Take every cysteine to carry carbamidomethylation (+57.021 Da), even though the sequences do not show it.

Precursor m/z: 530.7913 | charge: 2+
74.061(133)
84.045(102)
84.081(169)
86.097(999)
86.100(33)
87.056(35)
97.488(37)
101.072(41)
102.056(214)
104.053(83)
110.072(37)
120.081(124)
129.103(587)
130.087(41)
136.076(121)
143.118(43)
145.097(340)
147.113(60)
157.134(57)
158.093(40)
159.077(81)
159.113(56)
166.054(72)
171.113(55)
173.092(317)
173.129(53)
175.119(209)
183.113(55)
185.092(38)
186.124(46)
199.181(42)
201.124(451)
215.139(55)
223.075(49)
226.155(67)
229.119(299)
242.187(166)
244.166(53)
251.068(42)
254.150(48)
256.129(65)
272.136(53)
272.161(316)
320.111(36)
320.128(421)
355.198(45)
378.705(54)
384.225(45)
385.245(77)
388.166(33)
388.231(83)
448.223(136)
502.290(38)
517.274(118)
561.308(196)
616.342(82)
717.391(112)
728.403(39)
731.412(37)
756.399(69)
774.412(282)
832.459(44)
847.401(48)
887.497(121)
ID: VETGLLKPGM(+15.99) - confident
Molecular formula: C46H81N11O15S
Calculated monoisotopic mass: 1059.5634 Da
Mass error: +4.3 ppm
Neutral mass: 1059.568 Da
Ions assigned: 86.097 immonium L/I | 201.124 a2 | 320.128 y3 | 272.161 int. TGL | 229.119 b2 | 102.056 immonium E | 561.308 y5 | 84.081 immonium K-NH3 | 448.223 y4 | 74.061 immonium T | 84.045 immonium E-H2O | 104.053 immonium M | 159.077 y2-CH4SO | 385.245 int. TGLL | 166.054 y1 | 256.129 y3-CH4SO | 223.075 y2 | 254.150 int. TGL-H2O | 384.225 y4-CH4SO | 832.459 y8 | 731.412 y7

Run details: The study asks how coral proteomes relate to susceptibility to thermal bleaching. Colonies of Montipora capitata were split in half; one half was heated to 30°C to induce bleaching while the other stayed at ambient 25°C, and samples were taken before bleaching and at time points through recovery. Experimental condition: organism: Montipora capitata; material: coral tissue and skeletal matrix. The digest was prepared with trypsin. Fragmentation was carried out by HCD, with Q Exactive as the instrument.